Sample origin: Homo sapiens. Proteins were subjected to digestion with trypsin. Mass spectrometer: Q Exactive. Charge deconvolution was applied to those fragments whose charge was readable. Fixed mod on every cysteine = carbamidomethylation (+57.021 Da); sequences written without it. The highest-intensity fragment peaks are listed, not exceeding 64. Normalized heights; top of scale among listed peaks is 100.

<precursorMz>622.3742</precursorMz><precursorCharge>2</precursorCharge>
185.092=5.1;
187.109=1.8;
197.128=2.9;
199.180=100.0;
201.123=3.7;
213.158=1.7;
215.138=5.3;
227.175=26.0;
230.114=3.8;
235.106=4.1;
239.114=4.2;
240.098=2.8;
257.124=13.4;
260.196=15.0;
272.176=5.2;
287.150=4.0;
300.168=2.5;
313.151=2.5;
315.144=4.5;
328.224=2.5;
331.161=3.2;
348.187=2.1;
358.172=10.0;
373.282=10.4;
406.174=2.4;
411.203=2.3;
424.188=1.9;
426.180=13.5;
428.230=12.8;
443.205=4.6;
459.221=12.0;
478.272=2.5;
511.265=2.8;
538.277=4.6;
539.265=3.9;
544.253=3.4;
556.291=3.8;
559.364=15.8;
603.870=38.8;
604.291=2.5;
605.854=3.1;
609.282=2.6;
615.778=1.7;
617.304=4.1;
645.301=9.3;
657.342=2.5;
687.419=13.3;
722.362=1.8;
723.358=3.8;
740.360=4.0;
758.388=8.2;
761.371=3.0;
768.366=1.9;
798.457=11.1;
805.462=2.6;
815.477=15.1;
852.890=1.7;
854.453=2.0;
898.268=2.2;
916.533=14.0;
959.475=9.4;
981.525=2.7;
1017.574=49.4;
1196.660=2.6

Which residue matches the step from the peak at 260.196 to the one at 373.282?
The residue matching the gap of 113.086 is leucine or isoleucine (L/I), residue mass 113.084.

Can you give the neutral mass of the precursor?
1242.734 Da; that is (m/z − 1.00728) times 2.

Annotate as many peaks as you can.
- 199.180: a2
- 1017.574: y8
- 227.175: b2
- 559.364: y4
- 815.477: y6
- 260.196: y2
- 916.533: y7
- 257.124: int. QQ
- 687.419: y5
- 428.230: int. QWL
- 459.221: int. TTQQ
- 798.457: y6-17
- 373.282: y3
- 358.172: int. TQQ
- 215.138: int. IT
- 443.205: int. QQW
- 315.144: int. QW
- 287.150: int. QW-28
- 556.291: int. QQWL
- 230.114: int. TQ
- 544.253: int. TQQW
- 331.161: int. TTQ
- 197.128: int. IT-18
- 328.224: b3
- 313.151: int. TTQ-18

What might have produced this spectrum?
LITTQQWLIK - very high, 99%

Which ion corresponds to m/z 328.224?
The ion observed at m/z 328.224 is b3. It represents the first 3 residues (LIT), charge 1+.

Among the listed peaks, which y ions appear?
y2, y3, y4, y5, y6, y7 and y8.

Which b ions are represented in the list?
b2 and b3.